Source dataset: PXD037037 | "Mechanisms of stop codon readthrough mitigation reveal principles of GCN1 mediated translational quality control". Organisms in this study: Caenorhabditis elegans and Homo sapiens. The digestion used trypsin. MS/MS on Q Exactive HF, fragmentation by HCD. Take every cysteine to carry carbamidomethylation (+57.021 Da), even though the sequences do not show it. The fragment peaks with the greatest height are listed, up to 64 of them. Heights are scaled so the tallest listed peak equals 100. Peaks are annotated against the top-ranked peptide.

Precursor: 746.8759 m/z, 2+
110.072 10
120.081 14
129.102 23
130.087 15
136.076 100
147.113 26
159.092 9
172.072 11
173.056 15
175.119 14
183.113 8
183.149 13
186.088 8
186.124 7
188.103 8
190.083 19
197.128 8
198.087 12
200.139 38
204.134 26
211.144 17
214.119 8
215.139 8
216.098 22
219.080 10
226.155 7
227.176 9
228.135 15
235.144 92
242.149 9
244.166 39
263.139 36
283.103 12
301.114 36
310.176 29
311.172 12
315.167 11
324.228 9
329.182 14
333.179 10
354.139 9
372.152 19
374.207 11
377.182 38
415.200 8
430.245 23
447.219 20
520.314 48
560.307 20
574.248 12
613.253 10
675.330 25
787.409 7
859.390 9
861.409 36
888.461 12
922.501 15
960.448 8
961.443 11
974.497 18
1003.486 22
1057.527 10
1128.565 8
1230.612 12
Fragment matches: 136.076 -> Y immonium, 235.144 -> a2, 244.166 -> y2, 377.182 -> b3, 263.139 -> b2, 147.113 -> y1, 430.245 -> y3, 129.102 -> y1-H2O, 1003.486 -> y9, 130.087 -> y1-NH3, 1230.612 -> y11, 888.461 -> y8, 159.092 -> W immonium, 226.155 -> y2-H2O, 787.409 -> y7
Rank 1: YVNIDTSGNVWPK (prob. 0.99)
Mods: none | Elemental formula: C68H101N17O21 | Theoretical neutral mass: 1491.7358 Da | Cleavages seen: 8 of 12 | Organism: Caenorhabditis elegans | Observed mass: 1491.737 Da
Likely also present: DGQAM(ox)LWDLNEGK (2+, m/z 746.84): 173.056 -> b2, 204.134 -> y2, 301.114 -> b3, 333.179 -> y3, 372.152 -> b4, 447.219 -> y4, 560.307 -> y5, 675.330 -> y6, 861.409 -> y7, 974.497 -> y8